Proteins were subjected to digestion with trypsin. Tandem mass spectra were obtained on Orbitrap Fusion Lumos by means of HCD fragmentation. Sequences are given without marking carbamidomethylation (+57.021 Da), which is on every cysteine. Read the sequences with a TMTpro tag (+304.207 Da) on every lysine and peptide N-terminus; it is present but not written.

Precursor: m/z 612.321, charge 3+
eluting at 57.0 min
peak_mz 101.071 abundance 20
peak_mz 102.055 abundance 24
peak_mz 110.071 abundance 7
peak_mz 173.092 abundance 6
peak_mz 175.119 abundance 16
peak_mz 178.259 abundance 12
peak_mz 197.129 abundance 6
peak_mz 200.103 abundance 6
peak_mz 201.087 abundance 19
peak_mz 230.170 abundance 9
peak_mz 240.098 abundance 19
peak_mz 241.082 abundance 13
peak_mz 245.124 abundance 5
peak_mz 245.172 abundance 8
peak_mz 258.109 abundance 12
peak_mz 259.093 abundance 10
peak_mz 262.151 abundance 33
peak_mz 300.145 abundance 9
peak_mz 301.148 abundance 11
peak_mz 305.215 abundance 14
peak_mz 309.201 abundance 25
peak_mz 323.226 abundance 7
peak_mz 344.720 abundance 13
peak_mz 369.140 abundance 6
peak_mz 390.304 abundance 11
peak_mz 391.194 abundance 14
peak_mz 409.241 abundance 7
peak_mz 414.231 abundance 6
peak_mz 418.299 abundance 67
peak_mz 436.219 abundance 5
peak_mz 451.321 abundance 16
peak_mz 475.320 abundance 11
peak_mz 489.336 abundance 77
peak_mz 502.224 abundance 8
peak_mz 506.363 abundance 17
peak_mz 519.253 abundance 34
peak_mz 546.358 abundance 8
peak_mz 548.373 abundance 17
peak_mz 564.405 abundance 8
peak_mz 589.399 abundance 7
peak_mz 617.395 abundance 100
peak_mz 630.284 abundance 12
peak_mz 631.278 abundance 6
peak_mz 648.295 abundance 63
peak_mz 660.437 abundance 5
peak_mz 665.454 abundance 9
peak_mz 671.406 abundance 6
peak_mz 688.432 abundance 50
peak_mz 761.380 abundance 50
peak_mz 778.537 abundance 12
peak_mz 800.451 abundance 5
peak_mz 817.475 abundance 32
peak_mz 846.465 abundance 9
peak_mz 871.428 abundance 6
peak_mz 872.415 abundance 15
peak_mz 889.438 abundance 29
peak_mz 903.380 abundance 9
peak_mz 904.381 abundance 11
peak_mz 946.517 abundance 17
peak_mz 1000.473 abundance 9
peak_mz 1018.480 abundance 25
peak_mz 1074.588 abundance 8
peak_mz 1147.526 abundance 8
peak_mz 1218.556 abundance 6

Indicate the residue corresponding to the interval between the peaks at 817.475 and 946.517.
Gap 129.042: glutamate (E), residue mass 129.043.

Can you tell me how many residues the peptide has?
13 residues long.

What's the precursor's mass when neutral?
The m/z less the proton mass (1.00728), all multiplied by 3, is 1833.941 Da.

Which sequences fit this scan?
LAQAEEQLEQESR [99%]

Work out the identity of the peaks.
101.071,Q immonium
102.055,E immonium
173.092,int AE-CO
175.119,y1
200.103,int AQ
201.087,int AE
240.098,int EQ-H2O
241.082,int EE-H2O
245.124,y2-NH3
258.109,int EQ
259.093,int EE
262.151,y2
305.215,cleaved tag
390.304,a1
391.194,y3
418.299,b1
436.219,y7-H2O 2+
489.336,b2
502.224,y4-NH3
519.253,y4
589.399,a3
617.395,b3
630.284,y5-H2O
648.295,y5
660.437,a4
671.406,b4-NH3
688.432,b4
761.380,y6
800.451,b5-NH3
817.475,b5
871.428,y7-H2O
872.415,y7-NH3
889.438,y7
946.517,b6
1000.473,y8-H2O
1018.480,y8
1147.526,y9
1218.556,y10

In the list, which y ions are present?
y1, y2, y3, y4, y5, y6, y7, y8, y9 and y10.

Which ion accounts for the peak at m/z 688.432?
The peak at m/z 688.432 is assigned to b4, which represents the first 4 residues (LAQA), charge 1+.

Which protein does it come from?
Myosin-14 (Myh14, Q6URW6), residues 1844 to 1856.